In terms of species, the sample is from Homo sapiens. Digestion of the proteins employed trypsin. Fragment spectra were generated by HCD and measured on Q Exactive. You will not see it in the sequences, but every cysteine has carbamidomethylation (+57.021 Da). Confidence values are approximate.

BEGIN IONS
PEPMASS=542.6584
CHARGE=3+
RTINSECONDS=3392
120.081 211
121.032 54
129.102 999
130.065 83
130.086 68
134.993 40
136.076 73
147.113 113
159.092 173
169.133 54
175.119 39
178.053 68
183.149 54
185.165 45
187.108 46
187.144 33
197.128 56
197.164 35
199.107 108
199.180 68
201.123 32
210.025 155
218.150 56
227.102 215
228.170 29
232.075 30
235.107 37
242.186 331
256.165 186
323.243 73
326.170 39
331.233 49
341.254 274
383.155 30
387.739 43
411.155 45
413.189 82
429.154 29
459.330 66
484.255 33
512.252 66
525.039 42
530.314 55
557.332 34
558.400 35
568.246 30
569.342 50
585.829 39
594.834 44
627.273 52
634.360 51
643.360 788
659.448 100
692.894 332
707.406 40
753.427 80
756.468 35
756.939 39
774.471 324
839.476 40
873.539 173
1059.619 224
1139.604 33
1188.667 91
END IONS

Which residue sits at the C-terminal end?
Lysine, i.e. K.

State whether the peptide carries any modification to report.
No, there is none to report.

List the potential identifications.
LKVPEWVDTVKLAK (0.99)

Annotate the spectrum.
147.113 y1 +K, 218.150 y2 +A, 331.233 y3 +L, 459.330 y4 +K, 558.400 y5 +V, 659.448 y6 +T, 774.471 y7 +D, 387.739 y7²⁺, 873.539 y8 +V, 1059.619 y9 +W, 530.314 y9²⁺, 1188.667 y10 +E, 594.834 y10²⁺, 643.360 y11²⁺ +P, 692.894 y12²⁺ +V, 756.939 y13²⁺ +K, 242.186 b2 +LK, 341.254 b3 +V, 753.427 b6 +PEW, 129.102 y1-H2O, 130.086 y1-NH3, 201.123 y2-NH3, 585.829 y10-H2O²⁺, 634.360 y11-H2O²⁺, 323.243 b3-H2O, 169.133 int. VP-CO, 197.128 int. VP, 199.107 int. PE-CO, 227.102 int. PE, 228.170 int. KV, 326.170 int. VPE, 512.252 int. VPEW, 627.273 int. PEWVD, 159.092 imm(W)

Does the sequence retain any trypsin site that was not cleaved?
Total missed: 2 (after K2 and K11).